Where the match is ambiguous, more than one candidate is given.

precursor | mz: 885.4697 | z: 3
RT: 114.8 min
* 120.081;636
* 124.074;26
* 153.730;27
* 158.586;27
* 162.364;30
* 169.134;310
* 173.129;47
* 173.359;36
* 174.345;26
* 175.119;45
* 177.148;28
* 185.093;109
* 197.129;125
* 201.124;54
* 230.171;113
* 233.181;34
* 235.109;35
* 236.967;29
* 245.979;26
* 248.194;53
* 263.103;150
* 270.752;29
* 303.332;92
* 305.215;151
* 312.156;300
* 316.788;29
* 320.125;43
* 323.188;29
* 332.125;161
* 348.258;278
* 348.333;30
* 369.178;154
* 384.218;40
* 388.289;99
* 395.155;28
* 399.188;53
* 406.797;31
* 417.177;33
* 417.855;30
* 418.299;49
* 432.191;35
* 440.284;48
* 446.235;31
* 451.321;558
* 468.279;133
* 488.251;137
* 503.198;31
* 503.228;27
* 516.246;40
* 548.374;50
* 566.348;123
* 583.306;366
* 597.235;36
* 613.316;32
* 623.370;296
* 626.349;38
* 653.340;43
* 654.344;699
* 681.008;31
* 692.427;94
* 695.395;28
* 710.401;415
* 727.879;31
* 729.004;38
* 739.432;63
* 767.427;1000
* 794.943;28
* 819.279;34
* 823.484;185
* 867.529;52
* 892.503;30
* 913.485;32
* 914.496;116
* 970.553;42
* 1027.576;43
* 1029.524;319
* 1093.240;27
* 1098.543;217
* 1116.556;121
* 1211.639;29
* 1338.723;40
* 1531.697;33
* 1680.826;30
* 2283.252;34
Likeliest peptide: (+304.21)-YDAIFDSLSPVDGFLSGDK(+304.21)
Match confidence: 99%
Mods: a TMTpro tag on the N-terminus and a TMTpro tag on K19
Chemical formula: C109[13C]14H186N22[15N]4O38
Theoretical neutral mass: 2653.3772 Da
Error: +3.8 ppm
Bond coverage: 15 of 18
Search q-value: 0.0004
Neutral mass: 2653.387 Da
Stretches of unproven order: L8-S9, P10-D12
Marked peaks:
  767.427 b4
  654.344 b3
  120.081 Imm-F
  451.321 y1
  710.401 y4
  583.306 b2
  1029.524 b6
  169.134 int. PV-CO
  312.156 int. PVD
  623.370 y3
  1098.543 b7-H2O
  823.484 y5
  369.178 int. PVDG
  305.215 intact tag
  263.103 int. FD
  468.279 b1
  197.129 int. PV
  566.348 y2
  1116.556 b7
  914.496 b5
  185.093 int. SP
  739.432 a4
  201.124 int. SL
  399.188 int. SPVD
  440.284 a1
  173.129 int. SL-CO
  320.125 int. DGF
  1027.576 y7
  970.553 y6
  516.246 int. PVDGF
  1338.723 y10
  626.349 a3
  235.109 int. FD-CO
  1211.639 b8-H2O

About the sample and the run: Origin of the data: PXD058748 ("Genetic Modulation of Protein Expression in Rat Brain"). Material from Rattus norvegicus was analysed. Experimental condition: material: whole brain. The proteins had been digested by trypsin. Fragmentation by HCD; spectra measured on Orbitrap Fusion.